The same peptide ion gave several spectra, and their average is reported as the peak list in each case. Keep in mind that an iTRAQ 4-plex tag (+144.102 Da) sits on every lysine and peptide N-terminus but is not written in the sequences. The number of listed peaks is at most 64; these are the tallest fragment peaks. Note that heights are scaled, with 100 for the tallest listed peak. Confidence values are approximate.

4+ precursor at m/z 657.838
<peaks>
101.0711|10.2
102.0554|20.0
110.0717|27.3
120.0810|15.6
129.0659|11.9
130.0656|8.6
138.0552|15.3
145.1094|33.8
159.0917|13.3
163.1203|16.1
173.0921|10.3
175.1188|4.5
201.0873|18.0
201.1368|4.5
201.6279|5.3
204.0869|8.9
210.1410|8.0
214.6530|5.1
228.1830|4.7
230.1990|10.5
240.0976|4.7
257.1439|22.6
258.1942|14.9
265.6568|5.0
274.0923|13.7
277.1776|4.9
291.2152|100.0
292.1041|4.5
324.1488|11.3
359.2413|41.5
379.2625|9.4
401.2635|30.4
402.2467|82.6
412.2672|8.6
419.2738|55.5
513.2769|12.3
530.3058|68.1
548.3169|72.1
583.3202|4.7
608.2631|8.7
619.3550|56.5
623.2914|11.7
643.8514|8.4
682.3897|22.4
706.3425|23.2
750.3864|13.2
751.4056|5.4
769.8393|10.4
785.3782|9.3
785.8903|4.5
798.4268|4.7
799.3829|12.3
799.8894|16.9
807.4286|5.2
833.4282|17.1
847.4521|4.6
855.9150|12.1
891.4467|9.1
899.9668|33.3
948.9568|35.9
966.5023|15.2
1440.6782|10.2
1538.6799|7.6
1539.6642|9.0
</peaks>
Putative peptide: LTPPESQS[Phospho]PLHWLADLAEQK
Assignment confidence: favoured
Next best: LTPPES[Phospho]QSPLHWLADLAEQK [outside chance]
The fragments leave the site open.
From protein: Probable JmjC domain-containing histone demethylation protein 2C (Jmjd1c, Q69ZK6)
Annotated peaks for the first candidate:
m/z 101.07: Imm-Q
m/z 102.06: Imm-E
m/z 110.07: Imm-H
m/z 145.11: tag ion
m/z 159.09: Imm-W
m/z 173.09: AE-CO internal
m/z 201.09: AE internal
m/z 201.63: y2-NH3++
m/z 210.14: y2++
m/z 230.20: a1
m/z 258.19: b1
m/z 265.66: y3-H2O++
m/z 291.22: y1
m/z 324.15: HW internal
m/z 359.24: b2
m/z 401.26: y2-H2O
m/z 402.25: y2-NH3
m/z 419.27: y2
m/z 530.31: y3-H2O
m/z 548.32: y3
m/z 619.36: y4
m/z 682.39: b5
m/z 706.34: b11++
m/z 750.39: b12-H3PO4++
m/z 751.41: b6-H2O
m/z 799.38: b12++
m/z 799.89: b12++ M+1
m/z 891.45: b14++
m/z 899.97: b15-H3PO4++
m/z 948.96: b15++
m/z 966.50: b8-H3PO4

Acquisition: The sample was obtained from Mus musculus. The data were collected using HCD fragmentation.